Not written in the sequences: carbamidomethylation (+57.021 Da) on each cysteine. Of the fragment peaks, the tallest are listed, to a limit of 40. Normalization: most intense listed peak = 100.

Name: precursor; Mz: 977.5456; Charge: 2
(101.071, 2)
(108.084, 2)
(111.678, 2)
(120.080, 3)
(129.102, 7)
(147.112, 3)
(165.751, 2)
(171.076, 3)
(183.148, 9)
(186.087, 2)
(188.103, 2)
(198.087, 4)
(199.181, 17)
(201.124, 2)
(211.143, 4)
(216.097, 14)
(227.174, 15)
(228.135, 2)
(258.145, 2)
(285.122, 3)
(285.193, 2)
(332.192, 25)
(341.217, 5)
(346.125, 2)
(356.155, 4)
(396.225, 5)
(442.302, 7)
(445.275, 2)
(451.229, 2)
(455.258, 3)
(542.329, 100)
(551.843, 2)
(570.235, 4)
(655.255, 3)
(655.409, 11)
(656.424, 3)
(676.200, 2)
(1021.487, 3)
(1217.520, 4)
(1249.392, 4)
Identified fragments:
ion	m/z
y5	542.329
y3	332.192
a2	199.181
b2	227.174
int(NT)	216.097
y6	655.409
int(IP-CO)	183.148
y1-H2O	129.102
b3	341.217
int(PIGQ)	396.225
int(NT-H2O)	198.087
int(IP)	211.143
y1	147.112
int(IN)	228.135
y4	445.275
int(TED)	346.125
imm Q	101.071
int(GQ)	186.087
y2-NH3	258.145
int(NT-CO)	188.103
Match: LINTSAQTEDLIIPIGQK (high)
Modifications: none
Precursor mass error: -0.8 ppm
Explained intensity: 80%
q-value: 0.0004
Protein match: Flagellar hook protein FlgE (HMPREF9195_01563, A0AA87NRA0)
Residues: 148-165
Residues whose order the peaks leave open: T4-I12, G16-Q17

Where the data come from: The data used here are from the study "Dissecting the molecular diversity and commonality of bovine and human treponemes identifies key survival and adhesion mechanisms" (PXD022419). The digesting enzyme was trypsin. Instrument | Q Exactive.